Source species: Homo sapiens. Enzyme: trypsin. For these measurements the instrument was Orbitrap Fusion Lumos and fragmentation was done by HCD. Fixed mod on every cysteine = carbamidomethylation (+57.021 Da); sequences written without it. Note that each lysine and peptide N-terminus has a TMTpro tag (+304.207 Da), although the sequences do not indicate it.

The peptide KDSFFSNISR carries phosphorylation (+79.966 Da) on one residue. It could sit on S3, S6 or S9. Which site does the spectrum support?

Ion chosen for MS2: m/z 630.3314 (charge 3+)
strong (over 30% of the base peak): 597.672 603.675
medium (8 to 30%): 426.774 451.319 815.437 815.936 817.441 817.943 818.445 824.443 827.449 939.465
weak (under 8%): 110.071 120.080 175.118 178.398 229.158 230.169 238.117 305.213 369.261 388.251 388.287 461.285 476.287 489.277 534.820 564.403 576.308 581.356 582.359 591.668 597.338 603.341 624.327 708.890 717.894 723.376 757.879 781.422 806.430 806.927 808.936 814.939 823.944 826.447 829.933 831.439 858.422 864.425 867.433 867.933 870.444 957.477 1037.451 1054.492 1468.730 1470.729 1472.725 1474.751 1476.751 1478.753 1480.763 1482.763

For y5 at 576.308, y6 at 723.376 and y7 at 870.444, S3 gives a match and placement on S6 gives none. With the modification on S3 there is a fit to y5 at 576.308, y6 at 723.376 and y7 at 870.444; with it on S9 there is not. The peptide is KDS(+79.97)FFSNISR, with the modification on S3.

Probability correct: 99%
Ions assigned: 597.67 -> precursor-H3PO4+++, 939.47 -> y8-H3PO4, 426.77 -> b2++, 870.44 -> y7, 175.12 -> y1, 708.89 -> b7-H3PO4++, 305.21 -> whole tag, 1054.49 -> y9-H3PO4, 624.33 -> precursor-H2O+++, 461.29 -> b3-H3PO4++, 576.31 -> y5, 723.38 -> y6, 534.82 -> b4-H3PO4++, 120.08 -> F immonium, 369.26 -> b1++, 757.88 -> b7++, 1037.45 -> y8, 489.28 -> y4